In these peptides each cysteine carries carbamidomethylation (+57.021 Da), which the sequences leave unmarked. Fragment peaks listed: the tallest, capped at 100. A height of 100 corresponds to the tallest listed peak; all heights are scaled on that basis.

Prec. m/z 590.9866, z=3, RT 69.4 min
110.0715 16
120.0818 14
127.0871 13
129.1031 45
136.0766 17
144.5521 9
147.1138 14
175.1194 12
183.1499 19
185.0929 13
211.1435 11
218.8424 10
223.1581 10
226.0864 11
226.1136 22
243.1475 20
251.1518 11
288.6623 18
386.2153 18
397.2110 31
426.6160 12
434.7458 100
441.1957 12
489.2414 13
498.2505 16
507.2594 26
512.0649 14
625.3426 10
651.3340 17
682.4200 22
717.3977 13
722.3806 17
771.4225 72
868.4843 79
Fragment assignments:
147.1138: y1
771.4225: y7
386.2153: y7^2
868.4843: y8
434.7458: y8^2
243.1475: b2
507.2594: b4
717.3977: b6
129.1031: y1-18
183.1499: int(PL-28)
211.1435: int(PL)
397.2110: int(PLAD)
136.0766: imm(Y)
Proposed peptide: (carb)-AKYTPLADPPDVELAK, 25% or AK(carb)YTPLADPPDVELAK, 15%

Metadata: Species listed for the study: Anolis carolinensis and Pogona vitticeps. Conditions of this sample: material: back skin. Digest: trypsin. Tandem mass spectra were obtained on Orbitrap Exploris 480 by means of HCD fragmentation.